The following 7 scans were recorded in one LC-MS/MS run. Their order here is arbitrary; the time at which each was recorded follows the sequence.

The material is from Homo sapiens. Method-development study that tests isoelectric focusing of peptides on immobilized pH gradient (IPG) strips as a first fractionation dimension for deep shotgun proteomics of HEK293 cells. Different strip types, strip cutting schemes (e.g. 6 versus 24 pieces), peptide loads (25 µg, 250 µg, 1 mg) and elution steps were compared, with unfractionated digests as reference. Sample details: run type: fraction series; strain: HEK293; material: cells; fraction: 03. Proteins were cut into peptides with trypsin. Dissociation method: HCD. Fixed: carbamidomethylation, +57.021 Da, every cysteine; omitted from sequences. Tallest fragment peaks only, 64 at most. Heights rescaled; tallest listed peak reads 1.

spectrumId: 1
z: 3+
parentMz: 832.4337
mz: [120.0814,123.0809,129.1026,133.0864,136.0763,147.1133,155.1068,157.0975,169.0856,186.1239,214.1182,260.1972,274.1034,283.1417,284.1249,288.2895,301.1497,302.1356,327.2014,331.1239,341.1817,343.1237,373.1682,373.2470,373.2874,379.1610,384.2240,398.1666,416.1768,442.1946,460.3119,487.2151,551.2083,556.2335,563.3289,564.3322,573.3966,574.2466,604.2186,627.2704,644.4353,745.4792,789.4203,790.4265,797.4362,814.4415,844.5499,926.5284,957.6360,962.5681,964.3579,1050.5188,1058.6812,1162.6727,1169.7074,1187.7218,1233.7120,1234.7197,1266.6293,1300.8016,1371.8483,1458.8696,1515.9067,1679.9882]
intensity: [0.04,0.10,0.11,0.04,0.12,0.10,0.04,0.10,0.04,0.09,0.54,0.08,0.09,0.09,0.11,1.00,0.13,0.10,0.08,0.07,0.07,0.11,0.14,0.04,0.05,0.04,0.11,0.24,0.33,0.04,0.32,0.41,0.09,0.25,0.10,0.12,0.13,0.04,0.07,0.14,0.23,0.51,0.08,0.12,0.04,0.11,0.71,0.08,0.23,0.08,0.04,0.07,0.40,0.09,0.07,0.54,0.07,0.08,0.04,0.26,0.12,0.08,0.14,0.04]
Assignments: {"y1 +K": 147.11, "y2 +I": 260.20, "y4 +SL": 460.31, "y5 +I": 573.40, "y6 +A": 644.44, "y7 +T": 745.48, "y7++": 373.25, "y8 +V": 844.55, "y9 +L": 957.64, "y10 +T": 1058.68, "y11 +E": 1187.72, "y12 +I": 1300.80, "y13 +A": 1371.85, "y14 +S": 1458.87, "y15 +G": 1515.91, "b2 +(+43.01)-AV": 214.12, "b3 +S": 301.15, "b4 +D": 416.18, "b5 +A": 487.22, "b6 +S": 574.25, "y1-H2O": 129.10, "y11-H2O": 1169.71, "b3-H2O": 283.14, "b4-H2O": 398.17, "b6-H2O": 556.23, "b7-H2O": 627.27, "a2": 186.12, "SDA internal": 274.10, "VSD-H2O internal": 284.12, "VSD internal": 302.14, "SAGD internal": 331.12, "YGSA internal": 379.16, "immonium Y": 136.08}
Candidate peptides:
1) (+43.01)-AVSDASAGDYGSAIETLVTAISLIK (confidence 99%)
Retention time: 38.5 min

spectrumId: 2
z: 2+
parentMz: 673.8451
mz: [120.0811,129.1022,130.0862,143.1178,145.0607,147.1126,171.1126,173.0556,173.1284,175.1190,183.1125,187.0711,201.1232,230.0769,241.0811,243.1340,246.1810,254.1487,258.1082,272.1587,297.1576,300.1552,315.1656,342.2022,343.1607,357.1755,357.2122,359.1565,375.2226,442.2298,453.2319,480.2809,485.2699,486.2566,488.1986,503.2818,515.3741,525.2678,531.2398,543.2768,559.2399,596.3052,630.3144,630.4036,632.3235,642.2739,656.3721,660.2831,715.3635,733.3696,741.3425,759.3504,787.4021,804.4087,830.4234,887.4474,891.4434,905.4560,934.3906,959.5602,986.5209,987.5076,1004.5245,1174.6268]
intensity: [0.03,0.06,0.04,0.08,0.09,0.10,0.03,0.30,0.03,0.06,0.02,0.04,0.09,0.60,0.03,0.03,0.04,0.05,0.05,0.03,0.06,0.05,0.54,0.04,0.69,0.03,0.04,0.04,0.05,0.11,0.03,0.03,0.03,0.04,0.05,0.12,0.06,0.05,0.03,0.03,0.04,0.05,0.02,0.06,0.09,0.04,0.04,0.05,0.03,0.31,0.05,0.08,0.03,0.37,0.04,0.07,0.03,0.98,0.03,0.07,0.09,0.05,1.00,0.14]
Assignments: {"y1 +K": 147.11, "y2 +V": 246.18, "y3 +E": 375.22, "y4 +Q": 503.28, "y5 +E": 632.32, "y6 +T": 733.37, "y7 +A": 804.41, "y8 +T": 905.46, "y8++": 453.23, "y9 +V": 1004.52, "y11 +GI": 1174.63, "b1 +(+43.01)-E": 173.06, "b2 +G": 230.08, "b3 +I": 343.16, "b4 +V": 442.23, "b5 +T": 543.28, "b7 +AT": 715.36, "y1-H2O": 129.10, "y1-NH3": 130.09, "y3-H2O": 357.21, "y4-H2O": 485.27, "y4-NH3": 486.26, "y8-H2O": 887.45, "y9-H2O": 986.52, "b5-H2O": 525.27, "b6-H2O": 596.31, "a1": 145.06, "a3": 315.17, "GI-CO internal": 143.12, "GI internal": 171.11, "VT-CO internal": 173.13, "VT-H2O internal": 183.11, "VT internal": 201.12, "VTA-H2O internal": 254.15, "EQ internal": 258.11, "VTA internal": 272.16, "QEV internal": 357.18, "TEQ internal": 359.16, "TEQE internal": 488.20}
Candidate peptides:
1) (+43.01)-EGIVTATEQEVK (confidence 99%)
Retention time: 23.5 min

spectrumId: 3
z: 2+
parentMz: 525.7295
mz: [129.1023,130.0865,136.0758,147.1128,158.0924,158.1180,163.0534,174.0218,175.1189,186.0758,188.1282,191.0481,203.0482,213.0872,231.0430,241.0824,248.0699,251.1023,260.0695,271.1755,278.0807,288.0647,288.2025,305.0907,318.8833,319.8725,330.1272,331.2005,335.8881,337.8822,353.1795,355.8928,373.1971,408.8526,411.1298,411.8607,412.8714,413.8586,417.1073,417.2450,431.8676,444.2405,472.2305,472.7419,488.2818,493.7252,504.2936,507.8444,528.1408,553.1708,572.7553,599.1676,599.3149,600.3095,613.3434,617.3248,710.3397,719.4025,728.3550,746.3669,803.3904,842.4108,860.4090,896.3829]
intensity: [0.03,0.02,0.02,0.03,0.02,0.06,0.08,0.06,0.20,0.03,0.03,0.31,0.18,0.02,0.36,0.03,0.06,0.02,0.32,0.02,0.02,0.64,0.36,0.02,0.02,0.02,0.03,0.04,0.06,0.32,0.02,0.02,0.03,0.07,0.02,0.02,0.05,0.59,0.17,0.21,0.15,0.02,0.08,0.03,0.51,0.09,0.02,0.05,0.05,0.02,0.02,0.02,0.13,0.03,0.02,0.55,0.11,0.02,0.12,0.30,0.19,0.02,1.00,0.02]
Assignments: {"y1 +R": 175.12, "y2 +I": 288.20, "y3 +E": 417.25, "y4 +A": 488.28, "y5 +E": 617.32, "y6 +E": 746.37, "y7 +G": 803.39, "y8 +G": 860.41, "b1 +(+43.01)-M(+15.99)": 191.05, "b2 +G": 248.07, "b3 +G": 305.09, "y1-NH3": 158.09, "y2-NH3": 271.18, "y5-H2O": 599.31, "y6-H2O": 728.36, "a1": 163.05, "EEA internal": 330.13}
Candidate peptides:
1) (+43.01)-M(+15.99)GGEEAEIR (confidence 99%)
Retention time: 11.7 min

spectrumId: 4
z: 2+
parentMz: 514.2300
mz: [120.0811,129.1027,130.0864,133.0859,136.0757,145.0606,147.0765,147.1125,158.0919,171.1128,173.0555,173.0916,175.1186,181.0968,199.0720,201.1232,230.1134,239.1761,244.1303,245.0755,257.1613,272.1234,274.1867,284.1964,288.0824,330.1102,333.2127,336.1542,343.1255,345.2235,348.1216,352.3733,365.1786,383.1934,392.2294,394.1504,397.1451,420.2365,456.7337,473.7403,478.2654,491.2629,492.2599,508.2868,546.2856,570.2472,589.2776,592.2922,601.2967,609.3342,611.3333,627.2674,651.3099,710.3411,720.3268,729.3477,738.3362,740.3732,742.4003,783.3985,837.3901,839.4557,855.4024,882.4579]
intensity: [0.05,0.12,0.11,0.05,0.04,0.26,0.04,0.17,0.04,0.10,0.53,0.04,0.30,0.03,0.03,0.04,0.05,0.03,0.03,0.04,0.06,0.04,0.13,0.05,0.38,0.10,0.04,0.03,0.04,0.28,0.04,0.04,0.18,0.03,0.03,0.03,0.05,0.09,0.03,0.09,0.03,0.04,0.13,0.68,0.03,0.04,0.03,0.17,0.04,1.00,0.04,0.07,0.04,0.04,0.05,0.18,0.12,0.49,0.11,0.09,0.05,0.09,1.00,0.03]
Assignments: {"y1 +R": 175.12, "y2 +V": 274.19, "y3 +A": 345.22, "y4 +Y": 508.29, "y5 +T": 609.33, "y6 +M": 740.37, "y7 +D": 855.40, "b1 +(+43.01)-E": 173.06, "b2 +D": 288.08, "y1-NH3": 158.09, "y2-NH3": 257.16, "y4-NH3": 491.26, "y7-H2O": 837.39, "a1": 145.06, "AV internal": 171.11, "DMT-H2O internal": 330.11, "TYA internal": 336.15, "DMT internal": 348.12, "immonium Y": 136.08}
Candidate peptides:
1) (+43.01)-EDMTYAVR (confidence 99%)
Retention time: 17.8 min

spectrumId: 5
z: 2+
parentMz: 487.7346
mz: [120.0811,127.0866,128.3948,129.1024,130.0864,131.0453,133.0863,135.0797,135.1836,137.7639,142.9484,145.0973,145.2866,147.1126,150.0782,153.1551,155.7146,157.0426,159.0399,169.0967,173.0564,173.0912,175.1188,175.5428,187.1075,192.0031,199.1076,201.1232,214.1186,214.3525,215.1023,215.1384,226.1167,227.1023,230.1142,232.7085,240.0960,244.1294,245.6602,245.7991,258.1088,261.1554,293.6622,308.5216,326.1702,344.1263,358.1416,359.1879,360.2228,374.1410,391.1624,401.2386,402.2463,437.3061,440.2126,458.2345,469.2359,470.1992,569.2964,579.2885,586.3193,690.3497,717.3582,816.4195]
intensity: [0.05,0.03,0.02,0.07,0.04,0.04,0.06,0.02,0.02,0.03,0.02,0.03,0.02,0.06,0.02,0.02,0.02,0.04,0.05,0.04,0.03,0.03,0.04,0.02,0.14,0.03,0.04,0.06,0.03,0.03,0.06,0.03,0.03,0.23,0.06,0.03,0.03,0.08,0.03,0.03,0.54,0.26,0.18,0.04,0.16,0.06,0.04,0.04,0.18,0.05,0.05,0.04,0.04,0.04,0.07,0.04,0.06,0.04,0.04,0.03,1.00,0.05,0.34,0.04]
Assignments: {"y1 +K": 147.11, "y2 +N": 261.16, "y3 +V": 360.22, "y5 +PE": 586.32, "y5++": 293.66, "y6 +M": 717.36, "y6++": 359.19, "y7 +V": 816.42, "b1 +(+43.01)-D": 159.04, "b2 +V": 258.11, "y1-H2O": 129.10, "y1-NH3": 130.09, "y2-NH3": 244.13, "y5-NH3": 569.30, "b2-H2O": 240.10, "a1": 131.05, "a2": 230.11, "PE-CO internal": 199.11, "VN internal": 214.12, "PE internal": 227.10, "PEV internal": 326.17, "MPE internal": 358.14, "PEVN internal": 440.21}
Candidate peptides:
1) (+43.01)-DVMPEVNK (confidence 99%)
Retention time: 17.1 min

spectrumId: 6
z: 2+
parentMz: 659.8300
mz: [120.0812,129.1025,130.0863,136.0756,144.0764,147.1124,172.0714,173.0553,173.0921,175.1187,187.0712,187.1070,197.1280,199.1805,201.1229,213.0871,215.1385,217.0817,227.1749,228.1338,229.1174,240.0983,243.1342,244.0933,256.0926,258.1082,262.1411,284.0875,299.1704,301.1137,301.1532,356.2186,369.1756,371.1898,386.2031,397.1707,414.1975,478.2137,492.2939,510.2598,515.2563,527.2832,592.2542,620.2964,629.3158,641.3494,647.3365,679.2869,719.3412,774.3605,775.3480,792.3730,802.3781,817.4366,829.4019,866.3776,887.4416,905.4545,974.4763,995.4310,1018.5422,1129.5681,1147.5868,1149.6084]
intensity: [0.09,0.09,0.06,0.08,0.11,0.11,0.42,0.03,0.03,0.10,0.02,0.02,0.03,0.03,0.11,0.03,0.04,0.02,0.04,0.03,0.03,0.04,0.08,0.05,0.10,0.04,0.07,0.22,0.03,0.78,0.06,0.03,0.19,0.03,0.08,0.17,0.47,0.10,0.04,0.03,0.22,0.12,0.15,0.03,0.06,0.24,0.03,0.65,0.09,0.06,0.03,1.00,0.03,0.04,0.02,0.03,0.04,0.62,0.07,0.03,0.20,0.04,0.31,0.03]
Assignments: {"y1 +K": 147.11, "y2 +D": 262.14, "y4 +SE": 478.21, "y5 +N": 592.25, "y6 +S": 679.29, "y7 +L": 792.37, "y8 +I": 905.45, "y9 +L": 1018.54, "y10 +E": 1147.59, "b1 +(+43.01)-Q": 172.07, "b2 +E": 301.11, "b3 +L": 414.20, "b4 +I": 527.28, "y1-H2O": 129.10, "y1-NH3": 130.09, "y7-H2O": 774.36, "y7-NH3": 775.35, "y8-H2O": 887.44, "y10-H2O": 1129.57, "b2-NH3": 284.09, "b3-NH3": 397.17, "b4-NH3": 510.26, "a1": 144.08, "a3": 386.20, "LI-CO internal": 199.18, "LS internal": 201.12, "EL-CO internal": 215.14, "SE internal": 217.08, "LI internal": 227.17, "EL internal": 243.13, "ELI internal": 356.22}
Candidate peptides:
1) (+43.01)-QELILSNSEDK (confidence 99%)
Retention time: 21.2 min

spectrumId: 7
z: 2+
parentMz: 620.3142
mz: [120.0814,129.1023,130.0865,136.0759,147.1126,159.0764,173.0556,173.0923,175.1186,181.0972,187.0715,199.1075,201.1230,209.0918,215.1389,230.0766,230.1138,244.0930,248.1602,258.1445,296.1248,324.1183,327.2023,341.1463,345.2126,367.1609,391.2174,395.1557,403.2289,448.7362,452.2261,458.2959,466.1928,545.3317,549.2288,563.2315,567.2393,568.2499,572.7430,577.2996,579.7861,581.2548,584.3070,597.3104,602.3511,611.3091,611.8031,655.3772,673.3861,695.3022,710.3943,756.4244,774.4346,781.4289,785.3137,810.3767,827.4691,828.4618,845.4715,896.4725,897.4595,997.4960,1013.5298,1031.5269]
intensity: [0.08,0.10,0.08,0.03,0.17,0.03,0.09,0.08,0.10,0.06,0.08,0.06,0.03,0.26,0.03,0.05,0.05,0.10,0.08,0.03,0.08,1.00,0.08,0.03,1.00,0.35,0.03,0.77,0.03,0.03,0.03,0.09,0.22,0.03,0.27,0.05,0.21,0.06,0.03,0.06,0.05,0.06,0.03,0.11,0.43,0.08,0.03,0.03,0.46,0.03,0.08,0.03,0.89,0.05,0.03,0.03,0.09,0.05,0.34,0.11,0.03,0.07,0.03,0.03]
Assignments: {"y1 +K": 147.11, "y2 +T": 248.16, "y3 +P": 345.21, "y4 +L": 458.30, "y5 +S": 545.33, "y6 +G": 602.35, "y7 +A": 673.39, "y8 +T": 774.43, "y9 +A": 845.47, "y11 +DA": 1031.53, "b2 +(-17.03)-QP": 209.09, "b3 +D": 324.12, "b4 +A": 395.16, "b5 +A": 466.19, "b6 +T": 567.24, "b8 +AG": 695.30, "y1-H2O": 129.10, "y1-NH3": 130.09, "y3-H2O": 327.20, "y7-H2O": 655.38, "y8-H2O": 756.42, "y9-H2O": 827.47, "y11-H2O": 1013.53, "b6-H2O": 549.23, "a2": 181.10, "a3": 296.12, "a4": 367.16, "parent-H2O++": 611.31, "parent-NH3++": 611.80, "DA-CO internal": 159.08, "AT internal": 173.09, "DA internal": 187.07, "PT internal": 199.11, "SL internal": 201.12, "TAG internal": 230.11, "GSL internal": 258.14}
Candidate peptides:
1) (-17.03)-QPDAATAGSLPTK (confidence 99%)
Retention time: 15.9 min